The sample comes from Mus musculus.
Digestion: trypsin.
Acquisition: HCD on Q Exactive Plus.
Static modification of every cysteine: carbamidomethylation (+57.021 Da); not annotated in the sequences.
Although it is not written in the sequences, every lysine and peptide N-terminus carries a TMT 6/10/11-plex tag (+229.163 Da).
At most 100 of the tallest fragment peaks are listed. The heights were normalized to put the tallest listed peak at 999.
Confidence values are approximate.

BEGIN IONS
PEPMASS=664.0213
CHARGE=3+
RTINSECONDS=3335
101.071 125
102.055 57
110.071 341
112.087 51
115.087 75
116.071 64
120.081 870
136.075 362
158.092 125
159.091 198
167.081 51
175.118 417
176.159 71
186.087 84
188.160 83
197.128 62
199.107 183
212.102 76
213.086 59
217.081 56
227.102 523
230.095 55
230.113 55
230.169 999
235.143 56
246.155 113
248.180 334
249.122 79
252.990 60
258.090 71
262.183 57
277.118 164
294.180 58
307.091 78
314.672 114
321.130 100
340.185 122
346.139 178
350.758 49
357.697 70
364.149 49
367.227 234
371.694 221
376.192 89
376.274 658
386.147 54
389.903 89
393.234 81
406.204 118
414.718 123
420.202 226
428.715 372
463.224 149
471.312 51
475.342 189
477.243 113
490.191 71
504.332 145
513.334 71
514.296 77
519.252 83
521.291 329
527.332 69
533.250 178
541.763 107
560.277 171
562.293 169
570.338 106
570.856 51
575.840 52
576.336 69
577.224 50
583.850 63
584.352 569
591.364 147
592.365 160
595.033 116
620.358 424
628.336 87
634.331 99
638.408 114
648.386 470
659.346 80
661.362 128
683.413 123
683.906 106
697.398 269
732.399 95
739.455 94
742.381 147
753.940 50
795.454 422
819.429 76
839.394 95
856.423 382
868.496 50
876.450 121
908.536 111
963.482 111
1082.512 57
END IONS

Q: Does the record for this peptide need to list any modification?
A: No, nothing to report.

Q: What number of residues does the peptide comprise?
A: 13 residues.

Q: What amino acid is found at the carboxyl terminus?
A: Lysine, K.

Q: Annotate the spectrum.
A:
ion	m/z
intact tag	230.169
immonium F	120.081
y1	376.274
y4	648.386
y5	795.454
b5	856.423
b5++	428.715
immonium H	110.071
b1	367.227
b5-NH3++	420.202
b4++	371.694
b7-NH3++	533.250
y3	591.364
b4	742.381
y2	504.332
immonium Q	101.071
PEI internal	340.185
b3++	314.672
b6++	477.243
y6	908.536
b7++	541.763
b5-NH3	839.394
b3	628.336
b2	514.296
immonium E	102.055
b7	1082.512

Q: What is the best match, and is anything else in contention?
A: HFNNNPEIFGSQK
Probability correct: 99%